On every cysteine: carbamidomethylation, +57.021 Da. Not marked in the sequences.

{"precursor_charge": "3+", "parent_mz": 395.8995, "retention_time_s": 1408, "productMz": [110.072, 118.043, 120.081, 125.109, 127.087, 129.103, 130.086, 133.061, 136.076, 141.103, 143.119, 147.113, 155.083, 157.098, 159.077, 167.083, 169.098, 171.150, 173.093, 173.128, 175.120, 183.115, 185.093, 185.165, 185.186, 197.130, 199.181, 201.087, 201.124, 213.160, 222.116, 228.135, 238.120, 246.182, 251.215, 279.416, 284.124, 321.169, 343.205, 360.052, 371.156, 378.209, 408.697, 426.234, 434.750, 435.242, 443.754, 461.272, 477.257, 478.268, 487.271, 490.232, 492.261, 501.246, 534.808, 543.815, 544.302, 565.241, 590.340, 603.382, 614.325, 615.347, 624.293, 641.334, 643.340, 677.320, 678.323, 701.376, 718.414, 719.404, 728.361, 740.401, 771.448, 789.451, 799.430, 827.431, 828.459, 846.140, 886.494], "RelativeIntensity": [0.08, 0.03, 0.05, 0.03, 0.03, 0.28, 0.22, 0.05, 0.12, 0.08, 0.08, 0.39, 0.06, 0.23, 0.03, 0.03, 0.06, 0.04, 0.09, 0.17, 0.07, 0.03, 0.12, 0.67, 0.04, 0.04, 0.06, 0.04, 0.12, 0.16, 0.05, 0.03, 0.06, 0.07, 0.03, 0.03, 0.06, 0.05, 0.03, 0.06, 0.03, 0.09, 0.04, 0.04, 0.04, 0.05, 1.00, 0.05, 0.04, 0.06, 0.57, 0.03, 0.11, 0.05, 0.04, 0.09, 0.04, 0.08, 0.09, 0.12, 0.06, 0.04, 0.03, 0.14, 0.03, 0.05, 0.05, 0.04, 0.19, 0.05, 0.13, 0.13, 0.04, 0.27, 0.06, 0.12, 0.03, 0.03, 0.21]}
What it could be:
1. VLSTDILTAPR, probability 70%
Measured neutral mass: 1184.677 Da
Ion assignments:
175.120 → y1+
185.165 → a2+
213.160 → b2+
343.205 → y3+
434.750 → y8-H2O++
435.242 → y8-NH3++
443.754 → y8++
478.268 → y9-H2O++
487.271 → y9++
534.808 → y10-H2O++
543.815 → y10++
886.494 → y8+

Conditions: Species of origin: Homo sapiens. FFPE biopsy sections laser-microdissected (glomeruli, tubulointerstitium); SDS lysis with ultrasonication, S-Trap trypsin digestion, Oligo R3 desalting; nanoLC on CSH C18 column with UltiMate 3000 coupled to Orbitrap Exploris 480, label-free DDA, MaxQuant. Experimental condition: material: laser-microdissected kidney biopsy tissue (FFPE); clinical group: idiopathic nephrotic syndrome. Proteins were cut into peptides with trypsin. The instrument in this experiment was Orbitrap Exploris 480; ions were fragmented by HCD.